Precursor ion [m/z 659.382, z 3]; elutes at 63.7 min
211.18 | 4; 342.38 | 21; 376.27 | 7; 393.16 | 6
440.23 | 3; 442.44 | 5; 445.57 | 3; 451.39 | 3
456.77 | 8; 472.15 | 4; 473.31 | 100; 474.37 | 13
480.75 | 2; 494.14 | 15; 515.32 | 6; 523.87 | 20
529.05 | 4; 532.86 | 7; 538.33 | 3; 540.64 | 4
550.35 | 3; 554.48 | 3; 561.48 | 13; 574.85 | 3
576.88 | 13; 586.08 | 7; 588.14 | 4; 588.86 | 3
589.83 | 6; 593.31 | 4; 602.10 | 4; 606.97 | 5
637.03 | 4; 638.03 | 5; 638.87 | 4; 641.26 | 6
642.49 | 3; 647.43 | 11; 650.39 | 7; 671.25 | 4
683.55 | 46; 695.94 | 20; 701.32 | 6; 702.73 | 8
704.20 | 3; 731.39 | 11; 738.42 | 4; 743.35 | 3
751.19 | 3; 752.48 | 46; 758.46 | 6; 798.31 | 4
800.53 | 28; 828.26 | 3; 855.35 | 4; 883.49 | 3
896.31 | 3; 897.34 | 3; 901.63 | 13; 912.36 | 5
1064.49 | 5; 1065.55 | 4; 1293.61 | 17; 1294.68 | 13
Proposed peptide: (+229.16)-MQVLVTYGGDPIPK(+229.16)
Assignment confidence: almost certain, 99%
Molecular formula: C85[13C]8H152N18[15N]2O24S
Bonds covered: 10 of 13
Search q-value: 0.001
Protein: Filamin-B (FLNB, O75369)
Protein positions: 918-931
Order not shown by the fragments: M1-L4
Annotation: 342.38 y4 2+ | 376.27 y1 | 456.77 y7 2+ | 473.31 y2 | 474.37 y2 isotope | 523.87 b7-H2O 2+ | 532.86 b7 2+ | 538.33 y8 2+ | 561.48 b8 2+ | 588.86 y9 2+ | 589.83 b9 2+ | 647.43 b10 2+ | 683.55 y4 | 695.94 b11 2+ | 701.32 b4 | 752.48 b12 2+ | 800.53 b5 | 883.49 b6-H2O | 901.63 b6 | 1064.49 b7 | 1065.55 b7 isotope | 1293.61 b10 | 1294.68 b10 isotope

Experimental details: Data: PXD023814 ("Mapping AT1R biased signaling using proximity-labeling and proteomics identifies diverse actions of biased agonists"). The origin of the sample is Homo sapiens. Proteins were digested with trypsin. MS2 fragmentation method: CID. Expect fragment mass errors of up to 0.5 m/z.